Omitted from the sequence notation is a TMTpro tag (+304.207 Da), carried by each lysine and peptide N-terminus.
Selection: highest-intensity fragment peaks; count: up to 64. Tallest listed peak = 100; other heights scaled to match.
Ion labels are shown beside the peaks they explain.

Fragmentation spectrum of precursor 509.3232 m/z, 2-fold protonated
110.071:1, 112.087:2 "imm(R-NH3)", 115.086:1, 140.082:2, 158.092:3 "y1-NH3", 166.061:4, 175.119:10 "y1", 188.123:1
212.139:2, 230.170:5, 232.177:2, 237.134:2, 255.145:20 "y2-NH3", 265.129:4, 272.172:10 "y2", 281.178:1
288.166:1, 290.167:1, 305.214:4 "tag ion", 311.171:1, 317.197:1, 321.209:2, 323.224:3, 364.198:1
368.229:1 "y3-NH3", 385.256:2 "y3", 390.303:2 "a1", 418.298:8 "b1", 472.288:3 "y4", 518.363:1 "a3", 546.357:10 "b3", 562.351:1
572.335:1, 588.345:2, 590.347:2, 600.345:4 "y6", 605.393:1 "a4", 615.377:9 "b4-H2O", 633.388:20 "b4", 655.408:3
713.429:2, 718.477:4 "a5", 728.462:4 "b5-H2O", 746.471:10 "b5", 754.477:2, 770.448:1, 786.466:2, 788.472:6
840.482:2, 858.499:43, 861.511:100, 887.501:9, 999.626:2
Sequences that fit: {"IAGSLPR": 0.95}
Modified residues: only the fixed ones
Molecular formula: C39[13C]7H81N11[15N]2O12
Precursor error: +1.5 ppm
Matched intensity: 38%
Protein match: Nesprin-2 (Syne2, Q6ZWQ0)
Order not fixed by the main ion series: A2-G3

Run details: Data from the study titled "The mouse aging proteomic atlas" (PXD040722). The biological material was derived from Mus musculus. The protease used was trypsin. Run on Orbitrap Fusion Lumos.